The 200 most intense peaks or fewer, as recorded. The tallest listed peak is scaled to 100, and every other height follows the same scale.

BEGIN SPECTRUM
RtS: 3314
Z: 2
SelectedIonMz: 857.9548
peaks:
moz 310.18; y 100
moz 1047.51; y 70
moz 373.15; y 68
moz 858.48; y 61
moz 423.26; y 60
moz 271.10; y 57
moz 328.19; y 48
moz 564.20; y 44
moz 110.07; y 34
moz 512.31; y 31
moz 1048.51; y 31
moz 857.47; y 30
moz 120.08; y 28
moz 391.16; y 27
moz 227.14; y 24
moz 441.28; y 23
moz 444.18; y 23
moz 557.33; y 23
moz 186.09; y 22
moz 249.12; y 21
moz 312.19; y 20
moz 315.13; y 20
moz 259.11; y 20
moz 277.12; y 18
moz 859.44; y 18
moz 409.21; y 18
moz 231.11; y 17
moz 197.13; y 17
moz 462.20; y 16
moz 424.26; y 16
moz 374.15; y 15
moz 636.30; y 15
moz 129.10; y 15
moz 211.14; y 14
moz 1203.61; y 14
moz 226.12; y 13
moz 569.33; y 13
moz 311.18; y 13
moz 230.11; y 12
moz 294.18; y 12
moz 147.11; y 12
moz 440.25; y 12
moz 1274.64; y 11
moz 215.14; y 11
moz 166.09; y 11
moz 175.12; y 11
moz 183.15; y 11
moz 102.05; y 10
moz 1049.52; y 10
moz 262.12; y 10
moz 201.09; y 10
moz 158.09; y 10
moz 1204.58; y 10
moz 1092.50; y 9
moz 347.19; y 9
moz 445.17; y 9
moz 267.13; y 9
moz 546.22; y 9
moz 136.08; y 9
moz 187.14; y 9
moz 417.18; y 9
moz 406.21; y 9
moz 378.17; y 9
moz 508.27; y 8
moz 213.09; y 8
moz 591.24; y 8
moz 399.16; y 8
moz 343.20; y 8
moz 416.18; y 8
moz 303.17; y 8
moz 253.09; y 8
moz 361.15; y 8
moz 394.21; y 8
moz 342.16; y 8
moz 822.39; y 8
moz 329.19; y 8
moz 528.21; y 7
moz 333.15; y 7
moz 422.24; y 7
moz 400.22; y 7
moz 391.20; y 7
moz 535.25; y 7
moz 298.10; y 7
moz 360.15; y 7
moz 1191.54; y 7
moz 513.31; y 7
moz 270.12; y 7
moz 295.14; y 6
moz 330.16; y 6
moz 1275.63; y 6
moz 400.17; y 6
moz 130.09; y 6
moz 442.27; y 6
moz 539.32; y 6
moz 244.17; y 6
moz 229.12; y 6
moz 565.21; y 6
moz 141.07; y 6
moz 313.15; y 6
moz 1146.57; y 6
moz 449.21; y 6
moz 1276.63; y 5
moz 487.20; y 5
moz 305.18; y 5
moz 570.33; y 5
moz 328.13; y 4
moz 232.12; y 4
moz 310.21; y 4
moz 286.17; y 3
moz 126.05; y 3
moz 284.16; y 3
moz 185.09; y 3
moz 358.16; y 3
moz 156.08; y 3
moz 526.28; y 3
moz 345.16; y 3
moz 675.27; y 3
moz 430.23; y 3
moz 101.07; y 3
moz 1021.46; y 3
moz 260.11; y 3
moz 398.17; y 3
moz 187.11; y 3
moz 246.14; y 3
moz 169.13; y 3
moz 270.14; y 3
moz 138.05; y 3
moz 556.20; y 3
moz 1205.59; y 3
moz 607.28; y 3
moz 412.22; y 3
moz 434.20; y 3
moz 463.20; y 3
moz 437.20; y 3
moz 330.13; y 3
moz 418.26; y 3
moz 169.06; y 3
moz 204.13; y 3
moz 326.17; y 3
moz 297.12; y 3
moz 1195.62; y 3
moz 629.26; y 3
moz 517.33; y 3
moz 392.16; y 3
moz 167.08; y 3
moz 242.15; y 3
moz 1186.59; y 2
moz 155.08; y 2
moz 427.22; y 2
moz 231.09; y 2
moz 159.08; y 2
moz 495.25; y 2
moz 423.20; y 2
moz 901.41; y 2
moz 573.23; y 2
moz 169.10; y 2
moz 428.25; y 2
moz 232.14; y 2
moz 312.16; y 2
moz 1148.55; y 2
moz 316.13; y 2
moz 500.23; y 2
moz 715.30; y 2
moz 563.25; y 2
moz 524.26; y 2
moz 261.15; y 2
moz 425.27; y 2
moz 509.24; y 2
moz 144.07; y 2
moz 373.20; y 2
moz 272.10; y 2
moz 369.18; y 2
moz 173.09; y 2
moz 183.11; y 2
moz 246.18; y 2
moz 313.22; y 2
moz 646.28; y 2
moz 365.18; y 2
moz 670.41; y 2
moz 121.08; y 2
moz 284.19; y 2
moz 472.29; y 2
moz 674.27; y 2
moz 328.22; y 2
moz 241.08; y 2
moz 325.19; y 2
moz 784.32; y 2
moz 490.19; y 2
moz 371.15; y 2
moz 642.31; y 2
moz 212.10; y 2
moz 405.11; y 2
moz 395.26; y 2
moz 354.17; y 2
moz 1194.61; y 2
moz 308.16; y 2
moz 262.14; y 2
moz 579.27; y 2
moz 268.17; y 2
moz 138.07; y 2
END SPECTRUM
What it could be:
1) [Acetyl]-AITIAGVPQSVTEC[Carbamidomethyl]VK, 99%
Modified residues: acetylation on the N-terminus and carbamidomethylation on C14; Elemental formula: C74H127N19O25S; Calculated mass: 1713.8971 Da; Error: -1.2 ppm; Bonds covered: 12 of 15; Observed mass: 1713.895 Da; Order not shown by the fragments: A1-I2, P8-Q9, S10-V11
Peaks accounted for:
mz,ion
101.07,immonium Q
102.05,immonium E
129.10,y1-H2O
130.09,y1-NH3
147.11,y1
227.14,b2
242.15,internal-IAG
246.18,y2
268.17,internal-TIA-H2O
286.17,internal-TIA
295.14,internal-PQS-H2O
310.18,b3-H2O
311.18,b3-H2O isotope
312.16,internal-VTE-H2O
313.15,internal-PQS
325.19,internal-VPQ
328.19,b3
329.19,b3 isotope
330.16,internal-VTE
343.20,internal-TIAG
406.21,y3
412.22,internal-VPQS
423.26,b4-H2O
424.26,b4-H2O isotope
441.28,b4
490.19,internal-VTEC[Carbamidomethyl]
512.31,b5
513.31,b5 isotope
524.26,y9^2
535.25,y4
569.33,b6
570.33,b6 isotope
636.30,y5
642.31,internal-PQSVTE
822.39,y7
1047.51,y9
1048.51,y9 isotope
1049.52,y9 2nd isotope
1146.57,y10
1186.59,y11-NH3
1203.61,y11
1274.64,y12

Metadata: Sample: Homo sapiens. Recorded for this sample: run type: fraction series; material: post-mortem brain tissue; clinical group: dementia; fraction: ERLIC fraction 08. The enzyme used for digestion was trypsin. Note that fragmentation was by HCD.